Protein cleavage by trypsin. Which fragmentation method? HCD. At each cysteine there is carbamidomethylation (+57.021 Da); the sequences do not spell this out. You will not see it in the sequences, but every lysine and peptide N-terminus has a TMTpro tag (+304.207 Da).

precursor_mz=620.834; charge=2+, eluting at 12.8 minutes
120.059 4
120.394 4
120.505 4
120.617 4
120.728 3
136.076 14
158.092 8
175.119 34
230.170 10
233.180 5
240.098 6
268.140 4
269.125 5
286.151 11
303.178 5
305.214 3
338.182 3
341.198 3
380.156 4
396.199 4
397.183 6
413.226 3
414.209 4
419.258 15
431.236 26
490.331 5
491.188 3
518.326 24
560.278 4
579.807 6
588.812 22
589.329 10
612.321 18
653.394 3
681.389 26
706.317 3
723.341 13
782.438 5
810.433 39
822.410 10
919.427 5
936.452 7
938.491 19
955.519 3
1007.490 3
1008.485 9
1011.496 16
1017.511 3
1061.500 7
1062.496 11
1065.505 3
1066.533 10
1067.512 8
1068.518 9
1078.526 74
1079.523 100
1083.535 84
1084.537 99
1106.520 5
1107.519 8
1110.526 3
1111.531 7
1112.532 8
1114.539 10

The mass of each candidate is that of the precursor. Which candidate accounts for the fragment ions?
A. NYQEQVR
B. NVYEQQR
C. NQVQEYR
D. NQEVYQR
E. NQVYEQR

Option: B; peptide: NVYEQQR.

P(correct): 99%
Ions assigned:
m/z 136.08: immonium Y
m/z 158.09: y1-NH3
m/z 175.12: y1
m/z 286.15: y2-NH3
m/z 303.18: y2
m/z 305.21: intact tag
m/z 413.23: y3-H2O
m/z 414.21: y3-NH3
m/z 419.26: b1
m/z 431.24: y3
m/z 490.33: a2
m/z 518.33: b2
m/z 560.28: y4
m/z 612.32: prec-NH3^2
m/z 653.39: a3
m/z 681.39: b3
m/z 706.32: y5-NH3
m/z 723.34: y5
m/z 782.44: a4
m/z 810.43: b4
m/z 822.41: y6
m/z 938.49: b5